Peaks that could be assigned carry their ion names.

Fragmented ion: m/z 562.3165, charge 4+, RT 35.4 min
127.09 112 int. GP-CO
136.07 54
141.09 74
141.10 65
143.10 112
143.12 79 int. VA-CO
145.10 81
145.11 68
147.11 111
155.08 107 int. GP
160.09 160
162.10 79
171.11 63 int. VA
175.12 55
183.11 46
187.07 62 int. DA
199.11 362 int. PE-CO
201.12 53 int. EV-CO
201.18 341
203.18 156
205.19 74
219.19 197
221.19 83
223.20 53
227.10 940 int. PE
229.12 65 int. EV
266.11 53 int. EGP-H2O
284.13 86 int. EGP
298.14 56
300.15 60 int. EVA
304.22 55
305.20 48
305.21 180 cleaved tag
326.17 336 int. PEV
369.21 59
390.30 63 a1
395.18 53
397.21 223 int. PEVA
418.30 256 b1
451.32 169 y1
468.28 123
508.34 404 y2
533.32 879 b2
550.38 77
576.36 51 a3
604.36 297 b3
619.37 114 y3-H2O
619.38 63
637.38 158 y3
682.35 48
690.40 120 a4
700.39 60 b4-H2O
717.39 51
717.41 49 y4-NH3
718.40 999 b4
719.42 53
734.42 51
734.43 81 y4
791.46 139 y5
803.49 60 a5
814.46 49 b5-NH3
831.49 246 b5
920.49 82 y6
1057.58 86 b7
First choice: (+304.21)-LDANIPEVAVEGPEGK(+304.21) (firm)
Mods: an iTRAQ 8-plex tag on the N-terminus and an iTRAQ 8-plex tag on K16
Calculated mass: 2245.2415 Da
Bond coverage: 12 of 15
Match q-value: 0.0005
Protein's organism: Mus musculus

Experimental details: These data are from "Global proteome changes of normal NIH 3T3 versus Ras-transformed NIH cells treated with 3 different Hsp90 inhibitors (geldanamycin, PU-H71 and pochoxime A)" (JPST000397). The sample material stems from Mus musculus. Sample details: material: cultured fibroblast cells; time: 24 h treatment; medium: DMEM with 10% fetal bovine serum; mixed in run: normal NIH-3T3 and Ras-transformed NIH-3T3 cells treated with vehicle (DMSO), geldanamycin, PU-H71 or pochoxime A. Enzymatic digestion was performed using trypsin. Tandem mass spectra were obtained on TripleTOF 5600.